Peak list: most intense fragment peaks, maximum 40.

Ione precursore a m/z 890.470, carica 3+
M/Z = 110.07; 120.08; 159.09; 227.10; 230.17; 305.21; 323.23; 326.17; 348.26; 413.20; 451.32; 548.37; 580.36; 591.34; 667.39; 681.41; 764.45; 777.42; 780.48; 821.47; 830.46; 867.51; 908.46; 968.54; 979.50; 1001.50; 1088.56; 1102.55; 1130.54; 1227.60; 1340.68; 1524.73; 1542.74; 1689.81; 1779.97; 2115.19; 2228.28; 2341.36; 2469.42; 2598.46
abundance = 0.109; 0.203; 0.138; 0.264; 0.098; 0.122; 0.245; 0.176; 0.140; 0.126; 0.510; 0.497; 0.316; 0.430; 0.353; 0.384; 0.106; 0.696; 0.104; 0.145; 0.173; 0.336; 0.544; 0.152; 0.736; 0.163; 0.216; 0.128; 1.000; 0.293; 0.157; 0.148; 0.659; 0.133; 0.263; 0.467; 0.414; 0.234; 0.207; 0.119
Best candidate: [TMTpro]-Q[Ammonia-loss]FHETAEPISDFLSVTEK[TMTpro] (prob. 0.65)
Neutral mass: 2668.388 Da
What each peak is: immonium H = 110.07 | immonium F = 120.08 | intact tag = 305.21 | PISD internal = 413.20 | y1 = 451.32 | y2 = 580.36 | y3 = 681.41 | y4 = 780.48 | y5 = 867.51 | b6 = 1001.50 | a7 = 1102.55 | b7 = 1130.54 | b8 = 1227.60 | b9 = 1340.68 | b11-H2O = 1524.73 | b11 = 1542.74 | b12 = 1689.81

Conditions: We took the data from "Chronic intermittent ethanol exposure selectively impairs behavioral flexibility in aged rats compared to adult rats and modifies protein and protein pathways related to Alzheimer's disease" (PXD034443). Sample organism: Rattus norvegicus. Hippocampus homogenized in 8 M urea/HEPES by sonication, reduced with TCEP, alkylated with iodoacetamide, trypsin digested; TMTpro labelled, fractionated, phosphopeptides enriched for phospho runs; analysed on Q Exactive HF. Recorded for this sample: material: hippocampus; time: aged (70 weeks old at start); tmt mix: ethanol gavage and water gavage rats; fraction: 1. Cleavage enzyme: trypsin. Acquisition instrument: Q Exactive HF.